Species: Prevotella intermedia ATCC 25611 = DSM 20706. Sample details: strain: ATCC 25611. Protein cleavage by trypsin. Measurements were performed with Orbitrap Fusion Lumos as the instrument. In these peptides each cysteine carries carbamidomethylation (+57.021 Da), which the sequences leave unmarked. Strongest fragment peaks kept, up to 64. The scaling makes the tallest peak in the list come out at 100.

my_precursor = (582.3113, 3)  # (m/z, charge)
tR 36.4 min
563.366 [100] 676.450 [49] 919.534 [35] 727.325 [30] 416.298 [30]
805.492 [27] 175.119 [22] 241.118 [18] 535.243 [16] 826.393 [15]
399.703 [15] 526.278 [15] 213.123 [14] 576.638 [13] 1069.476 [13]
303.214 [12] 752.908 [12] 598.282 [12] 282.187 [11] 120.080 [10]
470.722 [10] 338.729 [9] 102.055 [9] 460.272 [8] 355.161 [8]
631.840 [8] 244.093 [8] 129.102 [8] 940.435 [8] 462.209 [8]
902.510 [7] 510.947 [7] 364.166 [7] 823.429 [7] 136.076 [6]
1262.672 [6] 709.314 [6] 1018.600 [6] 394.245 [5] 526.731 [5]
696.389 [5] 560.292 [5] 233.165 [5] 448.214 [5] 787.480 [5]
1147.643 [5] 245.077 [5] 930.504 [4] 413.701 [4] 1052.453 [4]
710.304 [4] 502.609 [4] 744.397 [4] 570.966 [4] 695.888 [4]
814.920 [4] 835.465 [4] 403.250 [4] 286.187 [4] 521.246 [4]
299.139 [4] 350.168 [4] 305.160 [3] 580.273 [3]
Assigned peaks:
- E immonium, 102.055
- F immonium, 120.080
- y1, 175.119
- a2, 213.123
- b2, 241.118
- internal NE, 244.093
- internal DE, 245.077
- y4++, 282.187
- y2-NH3, 286.187
- y2, 303.214
- y5++, 338.729
- b3, 355.161
- b6++, 364.166
- y6-H2O++, 394.245
- y6++, 403.250
- b7++, 413.701
- y3, 416.298
- y7++, 460.272
- b8-NH3++, 462.209
- b8++, 470.722
- b9-NH3++, 526.731
- b9++, 535.243
- y4, 563.366
- prec-NH3+++, 576.638
- b5-H2O, 580.273
- b5, 598.282
- y10++, 631.840
- y5, 676.450
- y11++, 695.888
- y11++ isotope, 696.389
- b6-H2O, 709.314
- b6-NH3, 710.304
- b6, 727.325
- y12-NH3++, 744.397
- y12++, 752.908
- y6-H2O, 787.480
- y6, 805.492
- b7, 826.393
- y7-NH3, 902.510
- y7, 919.534
- b8, 940.435
- y8, 1018.600
- b9-NH3, 1052.453
- b9, 1069.476
- y9, 1147.643
- y10, 1262.672
Match: [+26.0157]-VDNKDEVNELFIKR, 0.85
Modifications: an acetaldehyde adduct on the N-terminus; Theoretical neutral mass: 1743.9155 Da; Mass error: -2.0 ppm; Share of listed intensity explained: 85%; Bond coverage: 12 of 13